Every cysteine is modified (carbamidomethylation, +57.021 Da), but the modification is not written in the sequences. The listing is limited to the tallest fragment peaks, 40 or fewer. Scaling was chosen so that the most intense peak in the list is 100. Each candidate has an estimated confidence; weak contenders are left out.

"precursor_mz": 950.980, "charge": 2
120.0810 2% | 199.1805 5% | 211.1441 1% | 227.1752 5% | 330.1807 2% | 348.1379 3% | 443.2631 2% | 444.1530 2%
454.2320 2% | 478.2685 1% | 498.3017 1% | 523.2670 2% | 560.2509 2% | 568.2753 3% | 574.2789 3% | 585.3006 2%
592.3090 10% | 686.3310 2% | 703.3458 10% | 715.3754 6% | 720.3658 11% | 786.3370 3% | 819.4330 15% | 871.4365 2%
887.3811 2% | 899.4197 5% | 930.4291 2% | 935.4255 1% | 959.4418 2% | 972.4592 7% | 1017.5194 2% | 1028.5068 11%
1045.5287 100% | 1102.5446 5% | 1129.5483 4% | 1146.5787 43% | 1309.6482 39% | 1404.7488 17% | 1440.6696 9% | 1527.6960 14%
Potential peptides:
1) LLFSMYTPEVQNW(diox)LK | 0.90
PTMs: dioxidation on W13; Monoisotopic mass: 1899.9441 Da; Intensity explained: 81%; Bonds covered: 10 of 14; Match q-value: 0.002; Source protein: Isochorismatase-like domain-containing protein (PPAR00522_LOCUS15219, A0A7S0V9V2); Protein positions: 87-101; Measured neutral mass: 1899.945 Da; Order not shown by the fragments: P8-E9, W13-K15
Identified fragments: 1045.5287 y8, 1146.5787 y9, 1309.6482 b11, 819.4330 y6, 1527.6960 y12, 720.3658 y5, 1028.5068 y8-NH3, 592.3090 b5, 703.3458 y5-NH3, 1440.6696 y11, 227.1752 b2, 199.1805 a2, 1129.5483 y9-NH3, 786.3370 internal PEVQNW(diox), 568.2753 internal PEVQN, 454.2320 internal PEVQ, 443.2631 b4-H2O, 523.2670 y8++, 120.0810 immonium F, 478.2685 y3

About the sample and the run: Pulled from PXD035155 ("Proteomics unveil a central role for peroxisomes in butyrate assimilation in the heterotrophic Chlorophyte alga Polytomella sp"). Organism of origin: Polytomella sp. SAG 198.80. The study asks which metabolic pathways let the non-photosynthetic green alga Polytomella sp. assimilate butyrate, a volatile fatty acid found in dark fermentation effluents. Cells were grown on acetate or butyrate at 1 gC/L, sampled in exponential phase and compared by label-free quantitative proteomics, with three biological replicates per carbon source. Proteins were subjected to digestion with trypsin. The instrument was Q Exactive HF.